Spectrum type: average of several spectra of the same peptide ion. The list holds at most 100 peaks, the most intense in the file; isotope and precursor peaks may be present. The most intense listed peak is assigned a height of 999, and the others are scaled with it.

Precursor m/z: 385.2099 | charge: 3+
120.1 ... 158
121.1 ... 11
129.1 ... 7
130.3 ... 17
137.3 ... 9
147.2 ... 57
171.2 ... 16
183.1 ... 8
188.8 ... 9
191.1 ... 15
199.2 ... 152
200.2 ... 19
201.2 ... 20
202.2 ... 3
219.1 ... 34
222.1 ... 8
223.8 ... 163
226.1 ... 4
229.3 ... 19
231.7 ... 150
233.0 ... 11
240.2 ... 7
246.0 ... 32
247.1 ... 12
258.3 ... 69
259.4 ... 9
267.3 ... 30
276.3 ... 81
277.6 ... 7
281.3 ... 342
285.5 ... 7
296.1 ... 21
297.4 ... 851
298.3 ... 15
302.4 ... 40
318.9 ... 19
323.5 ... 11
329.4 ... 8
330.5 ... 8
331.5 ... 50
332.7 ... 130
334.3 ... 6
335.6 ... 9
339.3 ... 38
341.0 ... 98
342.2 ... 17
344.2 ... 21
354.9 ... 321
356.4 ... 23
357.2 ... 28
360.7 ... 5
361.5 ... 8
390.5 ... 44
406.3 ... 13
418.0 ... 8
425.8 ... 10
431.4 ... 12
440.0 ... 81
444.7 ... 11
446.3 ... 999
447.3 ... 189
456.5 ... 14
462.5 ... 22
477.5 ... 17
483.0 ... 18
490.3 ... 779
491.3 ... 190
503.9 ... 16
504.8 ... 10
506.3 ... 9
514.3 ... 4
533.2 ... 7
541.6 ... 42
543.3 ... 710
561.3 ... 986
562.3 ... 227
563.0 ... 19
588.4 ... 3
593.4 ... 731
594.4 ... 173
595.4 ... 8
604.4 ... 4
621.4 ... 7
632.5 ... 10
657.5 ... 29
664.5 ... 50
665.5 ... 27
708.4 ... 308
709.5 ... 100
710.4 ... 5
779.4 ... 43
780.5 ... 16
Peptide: RWFAFAVEK, probability 0.99
Modifications: none; Cleavages seen: 6 of 8; Protein match: Probable 5-methyltetrahydropteroyltriglutamate--homocysteine methyltransferase (met26, Q9UT19); Taxon: Schizosaccharomyces pombe
What each peak is: 147.2 is y1, 276.3 is y2, 446.3 is y4, 223.8 is y4^2+, 593.4 is y5, 297.4 is y5^2+, 664.5 is y6, 332.7 is y6^2+, 490.3 is b3, 561.3 is b4, 281.3 is b4^2+, 708.4 is b5, 354.9 is b5^2+, 779.4 is b6, 390.5 is b6^2+, 440.0 is b7^2+, 357.2 is y3-H2O, 543.3 is b4-H2O, 120.1 is immonium F, 447.3 is y4 13C, 491.3 is b3 13C, 562.3 is b4 13C, 594.4 is y5 13C, 665.5 is y6 13C, 709.5 is b5 13C, 780.5 is b6 13C

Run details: The sample was prepared from Schizosaccharomyces pombe. Fragmentation: CID. Fragment tolerance: 0.5 m/z.